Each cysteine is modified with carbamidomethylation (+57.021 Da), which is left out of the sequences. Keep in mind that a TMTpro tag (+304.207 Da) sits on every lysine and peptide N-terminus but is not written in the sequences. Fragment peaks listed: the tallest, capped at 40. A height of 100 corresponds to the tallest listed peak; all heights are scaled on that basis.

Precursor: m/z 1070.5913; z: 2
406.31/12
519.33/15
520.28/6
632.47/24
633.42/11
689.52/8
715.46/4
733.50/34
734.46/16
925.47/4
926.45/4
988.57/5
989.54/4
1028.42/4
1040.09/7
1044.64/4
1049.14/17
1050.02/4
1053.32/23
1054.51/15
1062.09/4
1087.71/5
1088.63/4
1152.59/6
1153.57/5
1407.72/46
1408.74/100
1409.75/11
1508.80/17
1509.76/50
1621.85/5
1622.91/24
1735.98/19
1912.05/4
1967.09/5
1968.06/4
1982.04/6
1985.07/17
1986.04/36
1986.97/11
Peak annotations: [(925.47, "y9"), (1152.59, "y12"), (1407.72, "y15"), (1508.80, "y16"), (1621.85, "y17"), (406.31, "b1"), (519.33, "b2"), (632.47, "b3"), (733.50, "b4"), (988.57, "b7"), (1087.71, "b8"), (715.46, "b4-H2O"), (520.28, "b2 isotope"), (633.42, "b3 isotope"), (734.46, "b4 isotope"), (1088.63, "b8 isotope"), (1153.57, "y12 isotope")]
What it could be:
* TLLTPSAVGATSGFMGVAR, fairly confident
Modifications: only the fixed ones
Molecular formula: C88[13C]7H159N23[15N]2O28S
Error: -0.1 ppm
Bond coverage: 7 of 18
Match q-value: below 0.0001
Species: Streptomyces formicae

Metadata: Taxon: Streptomyces formicae. Experimental condition: material: whole-cell biomass; medium: SFM agar; time: 5 days growth. Protein digestion was performed with trypsin. These are CID spectra acquired on Orbitrap Eclipse. Fragment masses are of low resolution, good to about 0.5 m/z.